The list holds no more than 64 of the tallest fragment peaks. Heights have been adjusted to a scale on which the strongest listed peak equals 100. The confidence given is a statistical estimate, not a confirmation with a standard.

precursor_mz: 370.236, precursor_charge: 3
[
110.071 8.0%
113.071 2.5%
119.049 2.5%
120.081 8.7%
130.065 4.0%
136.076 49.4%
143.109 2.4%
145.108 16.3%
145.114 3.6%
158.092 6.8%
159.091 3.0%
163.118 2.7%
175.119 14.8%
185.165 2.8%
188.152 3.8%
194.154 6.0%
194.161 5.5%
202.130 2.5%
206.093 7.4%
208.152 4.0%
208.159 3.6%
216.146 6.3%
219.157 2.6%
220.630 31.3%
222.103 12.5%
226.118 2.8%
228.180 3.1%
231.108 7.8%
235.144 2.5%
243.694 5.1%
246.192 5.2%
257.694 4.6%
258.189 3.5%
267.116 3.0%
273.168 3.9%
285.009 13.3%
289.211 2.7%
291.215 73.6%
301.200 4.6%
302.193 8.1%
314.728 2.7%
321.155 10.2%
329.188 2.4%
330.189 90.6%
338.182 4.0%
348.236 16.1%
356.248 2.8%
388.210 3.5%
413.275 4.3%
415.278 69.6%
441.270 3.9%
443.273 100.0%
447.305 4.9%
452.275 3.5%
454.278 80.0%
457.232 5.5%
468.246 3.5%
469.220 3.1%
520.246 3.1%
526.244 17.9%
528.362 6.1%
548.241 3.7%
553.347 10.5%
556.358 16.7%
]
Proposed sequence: (itraq4)-AGGLLVYK(itraq4)
Probability correct: 0.99
Not ruled out: none close
Modifications: an iTRAQ 4-plex tag on the N-terminus and an iTRAQ 4-plex tag on K8 | Molecular formula: C47[13C]6H89N11[15N]2O12 | Theoretical neutral mass: 1107.6896 Da | Intensity explained: 65% | Backbone bonds with an ion: 7 of 7 | Protein's organism: Mus musculus
Identified fragments: imm(Y) 136.076 | whole tag 145.108 | a1 188.152 | b1 216.146 | b2 273.168 | y1 291.215 | a3 302.193 | b3 330.189 | a4 415.278 | b4 443.273 | y2 454.278 | a5 528.362 | y3 553.347 | b5 556.358

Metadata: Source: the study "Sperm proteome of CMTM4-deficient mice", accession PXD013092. Sample: Mus musculus. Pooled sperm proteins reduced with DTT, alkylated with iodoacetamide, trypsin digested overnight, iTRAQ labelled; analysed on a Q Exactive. The sample: material: sperm; itraq mix: Cmtm4 knockout and wild type. Digestion protease: trypsin. Instrument = Q Exactive.